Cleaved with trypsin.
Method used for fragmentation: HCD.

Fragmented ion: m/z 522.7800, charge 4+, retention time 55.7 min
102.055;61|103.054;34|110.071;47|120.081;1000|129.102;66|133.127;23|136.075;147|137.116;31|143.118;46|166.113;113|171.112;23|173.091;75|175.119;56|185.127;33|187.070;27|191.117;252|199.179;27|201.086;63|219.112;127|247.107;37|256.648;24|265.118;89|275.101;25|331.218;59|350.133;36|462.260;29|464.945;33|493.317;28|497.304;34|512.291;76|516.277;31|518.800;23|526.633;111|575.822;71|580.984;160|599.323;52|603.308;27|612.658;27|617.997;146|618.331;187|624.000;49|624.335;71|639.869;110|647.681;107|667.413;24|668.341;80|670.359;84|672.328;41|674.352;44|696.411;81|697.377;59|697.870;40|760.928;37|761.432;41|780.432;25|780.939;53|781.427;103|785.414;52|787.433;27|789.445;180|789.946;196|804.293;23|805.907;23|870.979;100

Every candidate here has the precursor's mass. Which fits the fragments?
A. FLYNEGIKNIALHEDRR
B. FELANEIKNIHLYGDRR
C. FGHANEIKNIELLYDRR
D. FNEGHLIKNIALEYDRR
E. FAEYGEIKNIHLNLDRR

E = FAEYGEIKNIHLNLDRR. Count the b and y ions that match: 4 for A, 5 for B, 5 for C, 4 for D and 16 for E.

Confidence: very strong, 99%
Fragment matches: 102.055 imm E, 110.071 imm H, 120.081 imm F, 136.075 imm Y, 166.113 y2²⁺, 173.091 int(AE-CO), 175.119 y1, 187.070 int(GE), 191.117 a2, 201.086 int(AE), 219.112 b2, 331.218 y2, 350.133 int(EYG), 462.260 y7²⁺, 518.800 y8²⁺, 526.633 y13³⁺, 575.822 y9²⁺, 580.984 y14³⁺, 624.000 y15³⁺, 624.335 y15³⁺ isotope, 639.869 y10²⁺, 647.681 y16³⁺, 696.411 y11²⁺, 760.928 y12²⁺, 761.432 y12²⁺ isotope, 780.432 y13-H2O²⁺, 780.939 y13-NH3²⁺, 789.445 y13²⁺, 789.946 y13²⁺ isotope, 870.979 y14²⁺